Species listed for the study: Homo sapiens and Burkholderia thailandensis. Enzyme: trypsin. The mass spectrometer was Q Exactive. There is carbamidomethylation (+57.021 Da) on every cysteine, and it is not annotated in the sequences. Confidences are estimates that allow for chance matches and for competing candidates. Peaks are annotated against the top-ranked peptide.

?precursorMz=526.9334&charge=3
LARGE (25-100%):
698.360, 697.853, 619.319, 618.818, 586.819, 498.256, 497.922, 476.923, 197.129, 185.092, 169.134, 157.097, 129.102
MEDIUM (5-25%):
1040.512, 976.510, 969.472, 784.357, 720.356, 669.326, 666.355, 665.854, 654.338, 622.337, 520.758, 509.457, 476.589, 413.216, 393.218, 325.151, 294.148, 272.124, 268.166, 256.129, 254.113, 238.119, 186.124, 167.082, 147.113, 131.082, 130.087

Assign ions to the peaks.
y1 +K at 147.113, y2 +M[Oxidation] at 294.148, y3 +V at 393.218, y5 +FE at 669.326, y6 +D at 784.357, y8 +GK at 969.472, y9 +A at 1040.512, y9 2+ at 520.758, y11 2+ +PV at 618.818, y12 2+ +A at 654.338, y13 2+ +S at 697.853, y14 3+ +P at 497.922, b2 +SP at 185.092, b3 +S at 272.124, y1-H2O at 129.102, y1-NH3 at 130.087, y6-CH4SO at 720.356, y9-CH4SO at 976.510, y11-CH4SO 2+ at 586.819, y12-CH4SO 2+ at 622.337, y13-CH4SO 2+ at 665.854, b2-H2O at 167.082, b3-H2O at 254.113, b4-H2O at 325.151, a2 at 157.097, internal-PV-CO at 169.134, internal-GK at 186.124, internal-PV at 197.129, internal-PSA-H2O at 238.119, internal-PSA at 256.129, internal-APV at 268.166, y14 3+ M+1 at 498.256, y11 2+ M+1 at 619.319, y13-CH4SO 2+ M+1 at 666.355, y13 2+ M+1 at 698.360

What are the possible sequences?
SPSAPVAGKDFEVM[Oxidation]K (very strong, 99%)